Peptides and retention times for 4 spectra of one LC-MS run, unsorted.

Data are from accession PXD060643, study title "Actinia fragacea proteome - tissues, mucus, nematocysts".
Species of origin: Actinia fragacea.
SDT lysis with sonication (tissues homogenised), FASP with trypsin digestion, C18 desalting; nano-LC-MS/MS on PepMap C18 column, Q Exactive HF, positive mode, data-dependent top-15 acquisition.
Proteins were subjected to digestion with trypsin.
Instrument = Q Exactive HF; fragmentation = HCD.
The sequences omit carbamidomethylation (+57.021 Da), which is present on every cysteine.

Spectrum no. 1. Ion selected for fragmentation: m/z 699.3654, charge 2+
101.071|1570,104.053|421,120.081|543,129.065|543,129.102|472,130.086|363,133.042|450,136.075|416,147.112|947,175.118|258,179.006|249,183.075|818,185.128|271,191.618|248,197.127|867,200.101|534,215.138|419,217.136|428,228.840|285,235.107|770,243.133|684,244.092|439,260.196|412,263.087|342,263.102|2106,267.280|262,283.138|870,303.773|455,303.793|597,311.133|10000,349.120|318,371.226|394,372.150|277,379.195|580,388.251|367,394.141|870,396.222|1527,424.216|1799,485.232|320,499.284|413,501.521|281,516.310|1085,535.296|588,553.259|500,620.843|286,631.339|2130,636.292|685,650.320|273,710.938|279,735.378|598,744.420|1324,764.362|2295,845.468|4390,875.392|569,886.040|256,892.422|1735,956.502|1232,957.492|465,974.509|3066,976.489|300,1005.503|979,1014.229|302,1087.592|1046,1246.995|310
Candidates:
1. (pyro)-QAQIETLDQQLK (prob. 0.99)
Annotated peaks: Imm-Q 101.071; y(1)-H2O 129.102; y(1)-NH3 130.086; y(1) 147.112; b(2) 183.075; internal-TL-H2O 197.127; internal-AQ 200.101; internal-TL 215.138; internal-IE 243.133; internal-DQ 244.092; y(2) 260.196; a(3) 283.138; b(3) 311.133; y(3)-NH3 371.226; internal-DQQ 372.150; y(3) 388.251; a(4) 396.222; b(4) 424.216; internal-LDQQ 485.232; y(4)-NH3 499.284; y(4) 516.310; y(9)-H2O^2 535.296; b(5) 553.259; y(5) 631.339; b(6)-H2O 636.292; y(6) 744.420; y(7) 845.468; y(8)-H2O 956.502; y(8)-NH3 957.492; y(8) 974.509; y(9) 1087.592
Further peaks fit a co-eluting peptide: DFMIQGGDFVNR (2+), giving y(1) 175.118; b(2) 263.102; b(3) 394.141; y(5) 650.320; y(7) 764.362; y(8) 892.422; y(9) 1005.503
Elution time: 56.4 minutes

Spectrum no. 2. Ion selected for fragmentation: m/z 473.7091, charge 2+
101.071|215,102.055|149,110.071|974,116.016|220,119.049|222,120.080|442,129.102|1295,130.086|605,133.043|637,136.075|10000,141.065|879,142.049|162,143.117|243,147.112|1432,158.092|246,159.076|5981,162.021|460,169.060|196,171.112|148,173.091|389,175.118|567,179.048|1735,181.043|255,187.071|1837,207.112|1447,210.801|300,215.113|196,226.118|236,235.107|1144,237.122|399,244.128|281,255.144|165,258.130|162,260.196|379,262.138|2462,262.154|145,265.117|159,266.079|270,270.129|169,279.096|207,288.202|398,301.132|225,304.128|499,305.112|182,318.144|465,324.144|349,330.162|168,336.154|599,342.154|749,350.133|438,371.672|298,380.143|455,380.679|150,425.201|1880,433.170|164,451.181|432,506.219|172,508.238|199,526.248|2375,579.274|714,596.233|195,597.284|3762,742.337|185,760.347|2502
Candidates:
1. DAYATYDK (prob. 0.99)
Annotated peaks: y(1)-H2O 129.102; y(1)-NH3 130.086; Imm-Y 136.075; y(1) 147.112; a(2) 159.076; b(2)-H2O 169.060; internal-AT 173.091; b(2) 187.071; internal-AY-CO 207.112; internal-AY 235.107; internal-TY-CO 237.122; y(2)-H2O 244.128; y(2) 262.138; internal-TY 265.117; internal-YD 279.096; internal-YAT-H2O 318.144; internal-YAT 336.154; b(3) 350.133; y(6)-H2O^2 371.672; internal-TYD 380.143; y(6)^2 380.679; y(3) 425.201; internal-ATYD 451.181; y(4)-H2O 508.238; y(4) 526.248; y(5)-H2O 579.274; y(5) 597.284; y(6)-H2O 742.337; y(6) 760.347
Elution time: 17.1 minutes

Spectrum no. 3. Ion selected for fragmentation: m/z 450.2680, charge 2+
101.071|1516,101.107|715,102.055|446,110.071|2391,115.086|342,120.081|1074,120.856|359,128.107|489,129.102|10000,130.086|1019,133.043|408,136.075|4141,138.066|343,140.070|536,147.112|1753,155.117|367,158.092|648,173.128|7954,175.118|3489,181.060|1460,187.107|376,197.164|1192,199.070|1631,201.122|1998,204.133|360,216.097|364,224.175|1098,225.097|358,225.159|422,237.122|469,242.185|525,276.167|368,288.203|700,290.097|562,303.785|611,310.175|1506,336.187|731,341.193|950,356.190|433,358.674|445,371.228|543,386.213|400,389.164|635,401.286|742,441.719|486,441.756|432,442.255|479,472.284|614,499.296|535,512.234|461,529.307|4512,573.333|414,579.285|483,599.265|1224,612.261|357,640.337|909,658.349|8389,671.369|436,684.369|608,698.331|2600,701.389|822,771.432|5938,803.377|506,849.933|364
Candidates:
1. KLEGPSIR (prob. 0.99)
Annotated peaks: a(1) 101.107; Imm-E 102.055; y(1)-NH3 158.092; y(1) 175.118; b(2)-H2O 224.175; b(2)-NH3 225.159; b(2) 242.185; y(2) 288.203; b(3) 371.228; parent-NH3^2 441.756; parent-NH3^2+i 442.255; y(4) 472.284; y(5) 529.307; y(6)-H2O 640.337; y(6) 658.349; y(7) 771.432
Elution time: 14.2 minutes

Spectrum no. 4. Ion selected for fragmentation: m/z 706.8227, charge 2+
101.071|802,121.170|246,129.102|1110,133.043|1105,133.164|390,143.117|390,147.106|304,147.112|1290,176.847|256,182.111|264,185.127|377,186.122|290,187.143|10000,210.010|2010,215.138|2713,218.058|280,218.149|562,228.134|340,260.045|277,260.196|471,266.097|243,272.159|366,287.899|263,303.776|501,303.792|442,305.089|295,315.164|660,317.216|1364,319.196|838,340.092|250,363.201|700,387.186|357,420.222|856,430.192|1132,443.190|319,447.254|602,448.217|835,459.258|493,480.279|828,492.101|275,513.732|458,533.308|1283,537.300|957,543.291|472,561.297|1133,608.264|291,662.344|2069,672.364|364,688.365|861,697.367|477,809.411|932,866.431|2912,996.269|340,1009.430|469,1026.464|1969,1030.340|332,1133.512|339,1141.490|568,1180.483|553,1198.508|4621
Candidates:
1. TLGDCGFTNQTAK (prob. 0.99)
Annotated peaks: Imm-Q 101.071; y(1)-H2O 129.102; Imm-C(cam) 133.043; y(1) 147.112; a(2) 187.143; b(2) 215.138; internal-CG 218.058; y(2) 218.149; b(3) 272.159; y(3) 319.196; b(4) 387.186; y(4) 447.254; y(9)^2 513.732; y(5)-H2O 543.291; y(5) 561.297; y(6) 662.344; y(7) 809.411; y(8) 866.431; y(9)-NH3 1009.430; y(9) 1026.464; y(10) 1141.490; y(11) 1198.508
Elution time: 26.4 minutes